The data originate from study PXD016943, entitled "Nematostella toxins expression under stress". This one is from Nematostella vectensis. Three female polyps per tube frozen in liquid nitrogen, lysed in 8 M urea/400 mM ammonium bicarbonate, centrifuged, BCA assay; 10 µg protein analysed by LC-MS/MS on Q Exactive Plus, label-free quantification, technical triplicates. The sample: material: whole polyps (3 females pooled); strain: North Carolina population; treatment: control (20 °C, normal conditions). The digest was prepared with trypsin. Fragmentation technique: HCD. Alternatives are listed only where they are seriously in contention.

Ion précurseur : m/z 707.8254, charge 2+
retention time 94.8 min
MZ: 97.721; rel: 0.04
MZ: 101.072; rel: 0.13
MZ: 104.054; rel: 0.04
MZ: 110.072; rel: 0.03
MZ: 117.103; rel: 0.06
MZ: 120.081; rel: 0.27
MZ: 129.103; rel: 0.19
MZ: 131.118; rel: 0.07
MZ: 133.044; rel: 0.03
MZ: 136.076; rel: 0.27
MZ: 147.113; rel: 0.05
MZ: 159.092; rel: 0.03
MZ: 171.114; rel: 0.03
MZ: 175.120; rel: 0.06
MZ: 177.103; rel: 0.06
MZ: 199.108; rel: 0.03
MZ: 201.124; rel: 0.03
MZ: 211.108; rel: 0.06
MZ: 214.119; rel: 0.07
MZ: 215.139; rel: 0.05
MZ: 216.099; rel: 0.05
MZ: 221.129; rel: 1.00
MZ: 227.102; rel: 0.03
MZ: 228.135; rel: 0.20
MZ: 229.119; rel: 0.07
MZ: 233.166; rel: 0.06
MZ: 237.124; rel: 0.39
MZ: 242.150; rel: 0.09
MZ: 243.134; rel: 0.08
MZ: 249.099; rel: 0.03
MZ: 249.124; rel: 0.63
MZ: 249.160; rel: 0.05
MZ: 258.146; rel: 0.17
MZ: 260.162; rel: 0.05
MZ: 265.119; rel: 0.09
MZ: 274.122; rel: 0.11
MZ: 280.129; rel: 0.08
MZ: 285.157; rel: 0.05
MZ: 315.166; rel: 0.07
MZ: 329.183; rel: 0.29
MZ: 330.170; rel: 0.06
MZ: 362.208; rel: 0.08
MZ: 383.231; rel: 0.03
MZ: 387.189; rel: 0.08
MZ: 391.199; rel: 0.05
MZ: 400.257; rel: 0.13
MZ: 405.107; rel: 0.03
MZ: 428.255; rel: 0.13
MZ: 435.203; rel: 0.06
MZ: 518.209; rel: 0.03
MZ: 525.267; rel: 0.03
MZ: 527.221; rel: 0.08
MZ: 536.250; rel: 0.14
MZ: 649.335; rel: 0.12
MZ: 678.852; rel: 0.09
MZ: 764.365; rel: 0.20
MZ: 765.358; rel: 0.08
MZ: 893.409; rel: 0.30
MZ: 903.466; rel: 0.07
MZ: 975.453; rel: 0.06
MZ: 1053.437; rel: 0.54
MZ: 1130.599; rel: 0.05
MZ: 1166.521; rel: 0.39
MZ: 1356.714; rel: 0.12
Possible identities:
* TFLC[+57.0215]EDLTMER (prob. 99%)
Modifications: carbamidomethylation on C4 | Calculated monoisotopic mass: 1413.6268 Da | Precursor error: +6.6 ppm | Taxon: Nematostella vectensis | Neutral mass: 1413.636 Da
Labelled peaks: immonium M (104.05), immonium F (120.08), immonium C(cam) (133.04), y1 (175.12), int DL-CO (201.12), int LT (215.14), a2 (221.13), int DL (229.12), b2 (249.12), int LC[+57.0215] (274.12), b3 (362.21), int C[+57.0215]ED (405.11), y3 (435.20), y8++ (527.22), y4 (536.25), y5 (649.34), y6 (764.37), y7 (893.41), y8 (1053.44), y9 (1166.52)